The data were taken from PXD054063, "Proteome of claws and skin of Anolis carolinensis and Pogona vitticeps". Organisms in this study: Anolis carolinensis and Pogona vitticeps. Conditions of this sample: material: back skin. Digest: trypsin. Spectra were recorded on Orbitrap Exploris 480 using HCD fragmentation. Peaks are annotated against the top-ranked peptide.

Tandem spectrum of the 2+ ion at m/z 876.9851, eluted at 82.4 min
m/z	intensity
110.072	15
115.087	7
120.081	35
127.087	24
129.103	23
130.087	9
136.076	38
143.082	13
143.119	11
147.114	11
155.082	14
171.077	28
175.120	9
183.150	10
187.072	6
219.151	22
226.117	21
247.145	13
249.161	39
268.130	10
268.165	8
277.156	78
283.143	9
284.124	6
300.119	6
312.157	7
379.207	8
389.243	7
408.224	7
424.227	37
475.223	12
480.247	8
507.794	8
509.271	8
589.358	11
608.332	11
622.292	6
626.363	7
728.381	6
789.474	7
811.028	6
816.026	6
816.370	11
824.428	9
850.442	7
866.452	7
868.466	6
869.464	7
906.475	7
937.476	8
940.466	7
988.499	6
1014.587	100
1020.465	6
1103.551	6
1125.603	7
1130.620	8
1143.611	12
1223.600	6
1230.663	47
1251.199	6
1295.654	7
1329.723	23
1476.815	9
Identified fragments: y1 = 147.114 | y3 = 389.243 | y5 = 589.358 | y7 = 789.474 | y9 = 1014.587 | y9^2 = 507.794 | y10 = 1143.611 | y11 = 1230.663 | y12 = 1329.723 | y13 = 1476.815 | b2 = 277.156 | b3 = 424.227 | y1-H2O = 129.103 | y1-NH3 = 130.087 | y10-H2O = 1125.603 | a2 = 249.161 | prec-NH3^2 = 868.466 | internal-FV-CO = 219.151 | internal-FV = 247.145 | immonium F = 120.081 | immonium Y = 136.076
Leading candidate: LYFVSEPQSITVIEK
P(correct): 90%
Runners-up: n/a
Modified residues: none
Molecular formula: C82H129N17O25
Calculated monoisotopic mass: 1751.9346 Da
Source protein: Titin (TTN, A0ABM5EUM0)
Position in protein: 9647-9661
Precursor neutral mass: 1751.956 Da
Residues the ladder does not order: L1-Y2, P7-Q8, S9-I10, T11-V12, I13-E14